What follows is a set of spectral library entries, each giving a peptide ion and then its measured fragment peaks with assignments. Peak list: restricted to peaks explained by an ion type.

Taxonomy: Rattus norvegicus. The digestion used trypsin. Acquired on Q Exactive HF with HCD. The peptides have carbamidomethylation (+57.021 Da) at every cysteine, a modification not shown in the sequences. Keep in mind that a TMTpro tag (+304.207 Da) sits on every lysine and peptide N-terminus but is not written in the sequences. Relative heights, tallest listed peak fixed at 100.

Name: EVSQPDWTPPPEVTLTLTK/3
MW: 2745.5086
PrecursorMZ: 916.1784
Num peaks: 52
159.092 39 imm. W
167.118 10 internal PP-CO
171.113 5 internal TP-CO
181.097 5 internal TP-H2O
185.092 5 internal PD-CO
187.144 8 internal TL-CO
195.113 19 internal PP
199.108 9 internal TP
213.087 24 internal PD
215.139 5 internal TL
216.098 4 internal SQ
227.103 32 internal PE
296.160 6 internal TPP
305.214 25 cleaved tag
324.155 27 internal PPE
326.171 17 internal PEV
393.213 5 internal TPPP
399.166 6 internal PDW
406.262 12 a1
421.208 25 internal PPPE
423.224 27 internal PPEV
427.219 5 internal PEVT
434.257 65 b1
451.320 73 y1
505.331 9 a2
520.277 25 internal PPPEV
524.272 9 internal PPEVT
533.326 51 b2
552.368 78 y2
592.364 5 a3
602.347 14 b3-H2O
620.358 41 b3
621.325 7 internal PPPEVT
637.355 7 internal PPEVTL
665.452 34 y3
692.922 5 y10-H2O++
701.928 38 y10++
720.421 23 a4
730.406 31 b4-H2O
748.416 100 b4
750.454 14 y11++
766.500 42 y4
879.583 13 y5
960.496 46 b6
980.631 17 y6
1079.700 5 y7
1118.579 10 a7
1146.575 9 b7
1229.612 8 b8-H2O
1247.621 8 b8
1305.795 9 y9
1402.849 4 y10
Conf.: 0.99

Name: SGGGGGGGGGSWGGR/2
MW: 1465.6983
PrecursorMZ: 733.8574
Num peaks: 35
157.108 16 y1-H2O
158.092 54 y1-NH3
159.092 92 imm. W
175.119 100 y1
215.114 15 y2-NH3
232.140 18 y2
272.135 38 y3-NH3
289.162 43 y3
305.214 42 cleaved tag
364.251 16 a1
392.247 55 b1
449.268 14 b2
458.215 32 y4-NH3
475.241 30 y4
544.261 10 y5-H2O
562.273 20 y5
563.311 17 b4
619.294 14 y6
676.316 17 y7
677.352 25 b6
716.311 9 y8-NH3
773.333 10 y9-NH3
790.360 19 y9
791.396 15 b8
830.353 8 y10-NH3
847.380 15 y10
848.418 16 b9
904.401 13 y11
905.438 15 b10
961.422 12 y12
964.476 19 a11
974.461 9 b11-H2O
992.469 27 b11
1018.442 30 y13
1075.466 43 y14
Conf.: 0.99

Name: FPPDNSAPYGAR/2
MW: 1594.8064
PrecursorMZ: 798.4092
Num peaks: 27
120.081 5 imm. F
136.076 12 imm. Y
158.092 14 y1-NH3
175.119 53 y1
286.151 7 y3-NH3
303.177 5 y3
305.214 64 cleaved tag
310.139 8 internal PPD
318.144 13 internal PYG
389.181 7 internal APYG
424.182 9 internal PPDN
424.287 69 a1
449.214 6 y4-NH3
452.282 64 b1
511.214 8 internal PPDNS
546.266 21 y5-NH3
563.293 28 y5
572.772 10 y11++
582.252 16 internal PPDNSA
634.330 12 y6
721.363 12 y7
818.377 9 y8-NH3
835.405 100 y8
950.435 11 y9
1047.483 15 y10
1127.509 10 y11-NH3
1144.537 58 y11
Conf.: 0.99

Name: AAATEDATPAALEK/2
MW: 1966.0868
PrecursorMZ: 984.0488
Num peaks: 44
141.102 2 internal PA-CO
169.097 14 internal PA
173.092 3 internal AT
187.071 2 internal DA
240.134 18 internal PAA
270.144 2 internal ATP
305.214 50 cleaved tag
341.182 4 internal ATPA
346.124 5 internal TED
348.256 34 a1
353.218 7 internal PAAL
376.251 100 b1
417.161 4 internal ATED
419.293 8 a2
447.288 65 b2
451.320 73 y1
482.261 7 internal PAALE
490.331 8 a3
518.326 46 b3
562.352 7 y2-H2O
580.362 32 y2
591.377 5 a4
601.363 3 b4-H2O
619.374 23 b4
693.447 27 y3
720.420 5 a5
730.404 4 b5-H2O
748.416 19 b5
764.484 24 y4
835.519 6 y5
845.431 3 b6-H2O
863.442 67 b6
906.483 5 a7
914.560 5 y6-H2O
932.573 60 y6
934.480 33 b7
1007.532 8 a8
1017.516 11 b8-H2O
1033.622 8 y7
1035.528 31 b8
1104.657 8 y8
1203.615 6 b10
1219.679 3 y9
1274.652 3 b11
Conf.: 0.99

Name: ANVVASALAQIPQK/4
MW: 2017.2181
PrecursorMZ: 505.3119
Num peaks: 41
141.066 2 internal AS-H2O
157.134 7 internal AL-CO
159.077 4 internal AS
185.128 10 internal AL
198.124 4 internal PQ-CO
200.103 11 internal AQ
212.103 11 internal ASA-H2O
214.155 3 internal QI-CO
226.119 6 internal PQ
230.114 3 internal ASA
240.134 6 internal VAS-H2O
242.150 2 internal QI
254.150 3 internal SAL-H2O
256.165 2 internal ALA
258.145 1 internal VAS
272.160 8 internal SAL
281.680 4 y2-NH3++
290.192 2 y2++
305.214 10 cleaved tag
313.187 9 internal NVV
330.206 8 y3-NH3++
338.719 24 y3++
343.197 9 internal ASAL
348.256 3 a1
376.251 17 b1
384.224 2 internal NVVA
451.320 43 y1
462.300 6 a2
490.294 86 b2
561.368 27 a3
562.351 9 y2-NH3
579.378 17 y2
589.363 100 b3
676.431 54 y3
688.431 12 b4
759.467 6 b5
789.514 3 y4
828.488 7 b6-H2O
846.498 3 b6
899.526 4 b7-H2O
917.536 2 b7
Conf.: 0.99